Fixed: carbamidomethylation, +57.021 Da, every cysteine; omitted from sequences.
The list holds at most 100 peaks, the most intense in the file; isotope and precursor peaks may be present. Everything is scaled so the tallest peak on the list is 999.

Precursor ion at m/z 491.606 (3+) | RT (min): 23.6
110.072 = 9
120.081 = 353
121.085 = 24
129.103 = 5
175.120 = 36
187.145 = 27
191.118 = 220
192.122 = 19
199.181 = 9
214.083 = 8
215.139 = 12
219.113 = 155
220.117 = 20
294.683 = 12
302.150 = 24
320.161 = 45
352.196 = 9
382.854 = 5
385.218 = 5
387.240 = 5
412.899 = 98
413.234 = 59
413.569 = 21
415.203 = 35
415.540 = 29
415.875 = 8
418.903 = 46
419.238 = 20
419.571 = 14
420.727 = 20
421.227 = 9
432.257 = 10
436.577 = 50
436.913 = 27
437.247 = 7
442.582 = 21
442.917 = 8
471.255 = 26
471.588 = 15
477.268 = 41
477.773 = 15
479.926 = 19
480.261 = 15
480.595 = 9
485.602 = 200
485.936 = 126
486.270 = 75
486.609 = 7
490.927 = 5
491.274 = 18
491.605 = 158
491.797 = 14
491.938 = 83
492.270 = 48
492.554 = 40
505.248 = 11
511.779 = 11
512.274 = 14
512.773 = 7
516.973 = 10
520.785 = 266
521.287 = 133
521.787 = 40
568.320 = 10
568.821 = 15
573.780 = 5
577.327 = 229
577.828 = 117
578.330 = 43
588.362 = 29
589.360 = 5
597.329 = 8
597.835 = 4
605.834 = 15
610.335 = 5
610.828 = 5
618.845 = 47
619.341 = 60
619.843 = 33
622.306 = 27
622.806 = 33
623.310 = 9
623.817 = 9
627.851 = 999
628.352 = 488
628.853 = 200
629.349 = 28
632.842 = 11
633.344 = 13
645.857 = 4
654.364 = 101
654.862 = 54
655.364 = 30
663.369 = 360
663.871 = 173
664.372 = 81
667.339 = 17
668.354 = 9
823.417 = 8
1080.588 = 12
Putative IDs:
1. FATLSLHDRKER (0.99)
Mods: none | Molecular formula: C64H105N21O19 | Monoisotopic mass: 1471.7896 Da | Matched intensity: 88% | Bonds covered: 10 of 11 | Protein's organism: Homo sapiens | Neutral mass: 1471.796 Da | Order not shown by the fragments: K10-E11
Marked peaks: 175.120: y1; 432.257: y3; 588.362: y4; 294.683: y4 2+; 352.196: y5 2+; 420.727: y6 2+; 477.268: y7 2+; 520.785: y8 2+; 577.327: y9 2+; 385.218: y9 3+; 627.851: y10 2+; 418.903: y10 3+; 663.369: y11 2+; 442.582: y11 3+; 219.113: b2; 320.161: b3; 823.417: y6-NH3; 511.779: y8-H2O 2+; 568.320: y9-H2O 2+; 618.845: y10-H2O 2+; 619.341: y10-NH3 2+; 654.364: y11-H2O 2+; 302.150: b3-H2O; 512.274: b9-H2O 2+; 191.118: a2; 485.602: parent-H2O 3+; 491.605: parent 3+; 187.145: internal TL-CO; 215.139: internal TL; 110.072: immonium H; 120.081: immonium F; 121.085: immonium F iso1; 192.122: a2 iso1; 220.117: b2 iso1; 419.238: y10 3+ iso1; 419.571: y10 3+ iso2; 421.227: y6 2+ iso1; 442.917: y11 3+ iso1; 477.773: y7 2+ iso1; 485.936: parent-H2O 3+ iso1; 486.270: parent-H2O 3+ iso2; 486.609: parent-H2O 3+ iso3; 491.938: parent 3+ iso1; 492.270: parent 3+ iso2; 512.773: b9-H2O 2+ iso1; 521.287: y8 2+ iso1; 521.787: y8 2+ iso2; 577.828: y9 2+ iso1; 578.330: y9 2+ iso2; 589.360: y4 iso1; 619.843: y10-NH3 2+ iso1; 628.352: y10 2+ iso1; 628.853: y10 2+ iso2; 629.349: y10 2+ iso3; 654.862: y11-H2O 2+ iso1; 655.364: y11-H2O 2+ iso2; 663.871: y11 2+ iso1; 664.372: y11 2+ iso2

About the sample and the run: Sample: Homo sapiens. Proteolysis was carried out with trypsin. Frag. method: HCD.